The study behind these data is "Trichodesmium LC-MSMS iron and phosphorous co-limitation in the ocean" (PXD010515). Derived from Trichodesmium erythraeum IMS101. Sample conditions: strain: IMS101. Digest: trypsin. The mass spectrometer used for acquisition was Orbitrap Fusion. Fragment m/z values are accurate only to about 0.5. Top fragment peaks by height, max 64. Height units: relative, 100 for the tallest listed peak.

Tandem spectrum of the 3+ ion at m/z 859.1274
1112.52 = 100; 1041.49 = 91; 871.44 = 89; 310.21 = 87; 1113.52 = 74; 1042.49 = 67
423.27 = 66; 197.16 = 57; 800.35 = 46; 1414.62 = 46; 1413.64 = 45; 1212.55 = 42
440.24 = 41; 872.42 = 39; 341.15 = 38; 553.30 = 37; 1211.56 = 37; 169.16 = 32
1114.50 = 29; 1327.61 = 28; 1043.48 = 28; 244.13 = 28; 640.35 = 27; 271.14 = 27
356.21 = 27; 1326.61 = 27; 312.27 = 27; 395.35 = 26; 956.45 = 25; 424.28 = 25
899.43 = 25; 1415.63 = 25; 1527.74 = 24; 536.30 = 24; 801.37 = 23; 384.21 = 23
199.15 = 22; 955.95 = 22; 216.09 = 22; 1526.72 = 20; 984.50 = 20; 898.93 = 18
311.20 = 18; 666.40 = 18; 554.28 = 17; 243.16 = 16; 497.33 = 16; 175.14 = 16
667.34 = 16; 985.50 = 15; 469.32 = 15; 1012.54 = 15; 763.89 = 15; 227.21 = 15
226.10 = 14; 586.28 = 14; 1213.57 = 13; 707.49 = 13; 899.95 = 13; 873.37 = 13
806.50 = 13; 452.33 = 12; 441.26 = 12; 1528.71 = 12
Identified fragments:
mz,ion
175.14,y1 +R
312.27,y2 +H
640.35,y5 +SLQ
800.35,y6 +C[Carbamidomethyl]
871.44,y7 +A
984.50,y8 +L
1041.49,y9 +G
1112.52,y10 +A
1211.56,y11 +V
1326.61,y12 +D
1413.64,y13 +S
707.49,y13++
1526.72,y14 +L
763.89,y14++
899.43,y18++
955.95,y19++ +I
244.13,b2 +NE
341.15,b3 +P
666.40,b6 +VLI
226.10,b2-H2O
216.09,a2
440.24,y3 or b4
536.30,b5-NH3 or y4-NH3
553.30,y4 or b5
801.37,y6 13C
872.42,y7 13C
985.50,y8 13C
1042.49,y9 13C
1113.52,y10 13C
1414.62,y13 13C
Best match: NEPVLIIGGGVLSDVAGLAC[Carbamidomethyl]SLQHR
Assignment confidence: 0.99
Calculated monoisotopic mass: 2574.3588 Da
Precursor mass error: +0.6 ppm
Intensity explained: 57%
Backbone bonds with an ion: 16 of 24
Source protein: 3-dehydroquinate synthase (Tery_2977, Q110D9)
Location: 152-176
Observed mass: 2574.360 Da